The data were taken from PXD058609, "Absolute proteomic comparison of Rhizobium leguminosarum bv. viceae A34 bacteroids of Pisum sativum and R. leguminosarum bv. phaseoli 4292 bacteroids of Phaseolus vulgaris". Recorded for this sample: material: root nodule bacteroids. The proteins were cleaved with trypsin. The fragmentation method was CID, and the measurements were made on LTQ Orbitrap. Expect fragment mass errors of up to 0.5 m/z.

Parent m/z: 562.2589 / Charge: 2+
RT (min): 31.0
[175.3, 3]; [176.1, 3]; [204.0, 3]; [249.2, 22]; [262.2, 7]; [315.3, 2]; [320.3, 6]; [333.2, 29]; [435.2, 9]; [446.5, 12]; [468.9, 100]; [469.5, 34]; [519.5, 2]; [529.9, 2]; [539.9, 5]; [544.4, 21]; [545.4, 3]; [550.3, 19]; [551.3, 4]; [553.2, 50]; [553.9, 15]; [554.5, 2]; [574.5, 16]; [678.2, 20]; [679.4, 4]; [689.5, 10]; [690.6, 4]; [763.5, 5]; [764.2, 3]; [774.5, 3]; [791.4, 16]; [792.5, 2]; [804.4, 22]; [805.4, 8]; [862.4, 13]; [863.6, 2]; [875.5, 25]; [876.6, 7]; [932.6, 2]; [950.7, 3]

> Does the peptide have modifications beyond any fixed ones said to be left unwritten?
Yes. To be listed: cyclisation to pyroglutamate on the N-terminus.

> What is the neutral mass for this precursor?
The value is 1122.503 Da, the product of (m/z − 1.00728) and 2.

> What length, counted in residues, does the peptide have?
It has 10 residues.

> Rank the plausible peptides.
(-17.03)-QHADDQIASR
Reliability: probable

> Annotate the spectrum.
y1 = 175.3, y2 = 262.2, y3 = 333.2, y4 = 446.5, y5 = 574.5, y6 = 689.5, y7 = 804.4, y8 = 875.5, b2 = 249.2, b3 = 320.3, b4 = 435.2, b5 = 550.3, b6 = 678.2, b7 = 791.4, b8 = 862.4, y3-H2O = 315.3, b7-NH3 = 774.5, b9-NH3 = 932.6, a7 = 763.5, parent-H2O^2 = 553.2, b5 iso1 = 551.3, b6 iso1 = 679.4, y6 iso1 = 690.6, b7 iso1 = 792.5, y7 iso1 = 805.4, b8 iso1 = 863.6, y8 iso1 = 876.6

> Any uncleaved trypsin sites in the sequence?
Missed cleavages: none.

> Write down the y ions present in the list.
y1, y2, y3, y4, y5, y6, y7 and y8.